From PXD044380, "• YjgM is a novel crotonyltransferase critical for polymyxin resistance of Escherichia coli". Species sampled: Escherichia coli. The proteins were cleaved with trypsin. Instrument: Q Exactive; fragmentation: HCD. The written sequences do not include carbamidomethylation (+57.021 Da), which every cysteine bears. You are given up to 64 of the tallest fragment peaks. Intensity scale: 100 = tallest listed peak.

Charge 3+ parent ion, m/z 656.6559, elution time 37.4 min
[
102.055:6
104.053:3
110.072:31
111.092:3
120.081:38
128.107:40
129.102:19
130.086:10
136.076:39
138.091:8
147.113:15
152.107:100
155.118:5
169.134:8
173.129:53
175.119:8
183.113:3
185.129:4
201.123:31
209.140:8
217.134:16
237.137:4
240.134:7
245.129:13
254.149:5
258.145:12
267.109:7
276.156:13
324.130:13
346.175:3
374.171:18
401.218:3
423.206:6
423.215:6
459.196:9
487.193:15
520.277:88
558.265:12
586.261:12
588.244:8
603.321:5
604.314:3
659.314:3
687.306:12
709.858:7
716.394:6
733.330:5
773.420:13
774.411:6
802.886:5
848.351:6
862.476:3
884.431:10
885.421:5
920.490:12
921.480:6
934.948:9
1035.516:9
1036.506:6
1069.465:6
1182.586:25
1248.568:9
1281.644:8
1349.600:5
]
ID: VTYGEHVFDFGK[+68.0262]PFEK 99%
Chemical formula: C95H130N20O26 | Monoisotopic mass: 1966.9465 Da | Precursor mass error: -0.3 ppm | Share of listed intensity explained: 66% | Source protein: Lysine--tRNA ligase, heat inducible (lysU, P0A8N6)
Fragment assignments: 147.113 [y1], 276.156 [y2], 520.277 [y4], 716.394 [y5], 773.420 [y6], 920.490 [y7], 1035.516 [y8], 1182.586 [y9], 1281.644 [y10], 709.858 [y11++], 802.886 [y13++], 884.431 [y14++], 934.948 [y15++], 201.123 [b2], 687.306 [b6], 129.102 [y1-H2O], 130.086 [y1-NH3], 258.145 [y2-H2O], 183.113 [b2-H2O], 346.175 [b3-H2O], 173.129 [a2], 659.314 [a6], 209.140 [HV-CO internal], 217.134 [PF-CO internal], 237.137 [HV internal], 245.129 [PF internal], 254.149 [GK[+68.0262] internal], 267.109 [EH internal], 324.130 [GEH internal], 374.171 [PFE internal], 401.218 [FGK[+68.0262] internal], 487.193 [YGEH internal], 102.055 [E immonium], 110.072 [H immonium], 120.081 [F immonium], 136.076 [Y immonium]